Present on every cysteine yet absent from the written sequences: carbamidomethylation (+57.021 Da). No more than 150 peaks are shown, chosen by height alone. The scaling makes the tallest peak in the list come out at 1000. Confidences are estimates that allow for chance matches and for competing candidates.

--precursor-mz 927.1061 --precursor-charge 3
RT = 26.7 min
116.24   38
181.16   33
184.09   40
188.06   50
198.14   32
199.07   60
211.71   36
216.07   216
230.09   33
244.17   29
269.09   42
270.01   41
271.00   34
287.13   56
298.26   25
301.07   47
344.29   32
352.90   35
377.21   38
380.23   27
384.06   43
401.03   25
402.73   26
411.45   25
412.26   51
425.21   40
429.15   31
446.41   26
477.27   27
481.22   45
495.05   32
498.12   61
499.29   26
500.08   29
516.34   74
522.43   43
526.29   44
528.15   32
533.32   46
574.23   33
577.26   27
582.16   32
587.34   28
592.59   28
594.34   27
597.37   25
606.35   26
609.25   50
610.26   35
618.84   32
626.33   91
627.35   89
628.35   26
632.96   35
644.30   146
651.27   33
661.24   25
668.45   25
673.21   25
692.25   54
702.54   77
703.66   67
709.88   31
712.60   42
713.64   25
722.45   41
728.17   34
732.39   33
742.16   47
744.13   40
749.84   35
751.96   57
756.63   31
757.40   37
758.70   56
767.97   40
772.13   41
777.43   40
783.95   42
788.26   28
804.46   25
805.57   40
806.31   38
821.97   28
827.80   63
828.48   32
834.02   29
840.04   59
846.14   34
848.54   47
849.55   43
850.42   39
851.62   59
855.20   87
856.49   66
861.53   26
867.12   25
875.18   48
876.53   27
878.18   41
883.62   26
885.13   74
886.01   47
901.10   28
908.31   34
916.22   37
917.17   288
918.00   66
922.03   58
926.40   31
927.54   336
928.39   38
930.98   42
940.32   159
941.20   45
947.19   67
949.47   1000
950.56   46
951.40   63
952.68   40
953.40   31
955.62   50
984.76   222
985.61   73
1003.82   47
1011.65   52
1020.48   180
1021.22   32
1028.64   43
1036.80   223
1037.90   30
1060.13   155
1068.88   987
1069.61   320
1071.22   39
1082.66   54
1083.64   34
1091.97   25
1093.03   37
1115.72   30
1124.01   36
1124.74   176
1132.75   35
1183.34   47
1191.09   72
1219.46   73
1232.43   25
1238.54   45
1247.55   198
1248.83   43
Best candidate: NTAGGDQPAAPGTVGAM[Oxidation]NAAGHDQKLGEK
Estimated confidence: strong
Modifications: oxidation on M17
Monoisotopic mass: 2778.2991 Da
Precursor error: -1.0 ppm
Explained intensity: 25%
Bonds covered: 9 of 28
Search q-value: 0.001
Protein: Exopolysaccharide production protein YjbE (BK022_15175, A0A1S1P7Y3)
Protein's organism: Methylorubrum extorquens
Stretches of unproven order: N1-T2, G5-D6, P8-A9, A10-A19, A20-D23, Q24-K25, L26-K29
Labelled peaks: 1068.88 y(22)(2+), 984.76 y(20)(2+), 216.07 b(2), 1247.55 y(26)(2+), 1020.48 b(12)-NH3 or y(21)(2+), 940.32 y(19)-H2O(2+), 644.30 b(7), 626.33 b(7)-H2O, 702.54 y(6), 516.34 b(6), 287.13 b(3), 1082.66 y(10), 1083.64 y(10) 13C, 344.29 b(4), 446.41 y(4)

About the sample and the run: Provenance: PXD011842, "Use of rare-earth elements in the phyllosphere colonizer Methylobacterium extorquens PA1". The specimen is from Methylorubrum extorquens PA1. Sample details: strain: PA1; material: bacterial cells; setting: in planta (Arabidopsis thaliana phyllosphere). Proteins were subjected to digestion with trypsin. Peptides were fragmented with HCD and the spectra were recorded on Orbitrap Fusion. Expect fragment mass errors of up to 0.5 m/z.